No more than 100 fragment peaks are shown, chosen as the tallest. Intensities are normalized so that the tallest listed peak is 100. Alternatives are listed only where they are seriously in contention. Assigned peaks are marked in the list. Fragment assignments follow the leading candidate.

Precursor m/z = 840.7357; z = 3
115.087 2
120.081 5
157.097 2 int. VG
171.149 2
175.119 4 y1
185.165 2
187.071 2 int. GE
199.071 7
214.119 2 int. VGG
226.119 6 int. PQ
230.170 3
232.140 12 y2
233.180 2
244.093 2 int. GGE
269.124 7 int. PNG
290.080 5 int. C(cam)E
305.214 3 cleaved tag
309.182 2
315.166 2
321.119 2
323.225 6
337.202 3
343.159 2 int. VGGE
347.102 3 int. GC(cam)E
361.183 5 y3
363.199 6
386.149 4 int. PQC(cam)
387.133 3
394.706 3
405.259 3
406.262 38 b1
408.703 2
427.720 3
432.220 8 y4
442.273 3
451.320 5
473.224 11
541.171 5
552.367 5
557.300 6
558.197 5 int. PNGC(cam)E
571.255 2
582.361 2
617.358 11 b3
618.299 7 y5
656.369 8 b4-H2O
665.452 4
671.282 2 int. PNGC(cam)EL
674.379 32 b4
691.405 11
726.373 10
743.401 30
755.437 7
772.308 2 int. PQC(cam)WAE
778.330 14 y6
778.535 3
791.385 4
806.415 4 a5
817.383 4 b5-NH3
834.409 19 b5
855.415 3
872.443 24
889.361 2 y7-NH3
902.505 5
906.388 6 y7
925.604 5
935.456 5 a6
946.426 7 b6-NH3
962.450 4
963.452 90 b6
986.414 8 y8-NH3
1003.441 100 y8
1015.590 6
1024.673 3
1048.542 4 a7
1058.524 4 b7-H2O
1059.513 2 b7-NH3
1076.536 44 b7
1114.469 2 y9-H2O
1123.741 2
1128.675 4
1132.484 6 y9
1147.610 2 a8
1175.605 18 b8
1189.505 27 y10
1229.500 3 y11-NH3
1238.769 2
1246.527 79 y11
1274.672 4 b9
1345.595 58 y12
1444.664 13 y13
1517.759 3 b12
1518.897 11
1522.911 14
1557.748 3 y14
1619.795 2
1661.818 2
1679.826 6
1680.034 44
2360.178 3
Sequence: (tmtpro)-TPNGC(cam)ELVVGGEPQC(cam)WAEGR [99%]
Modified residues: a TMTpro tag on the N-terminus, carbamidomethylation on C5 and carbamidomethylation on C15
Chemical formula: C100[13C]7H167N29[15N]2O35S2
Cleavages seen: 18 of 19
Protein's organism: Rattus norvegicus
Observed mass: 2519.185 Da

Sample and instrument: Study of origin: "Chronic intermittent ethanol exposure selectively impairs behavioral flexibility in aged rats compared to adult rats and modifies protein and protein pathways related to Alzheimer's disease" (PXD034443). The sample was taken from Rattus norvegicus. Sample conditions: material: hippocampus; time: aged (70 weeks old at start); tmt mix: ethanol gavage and water gavage rats; fraction: 15. Cleavage enzyme: trypsin. Analysis was carried out on Q Exactive HF.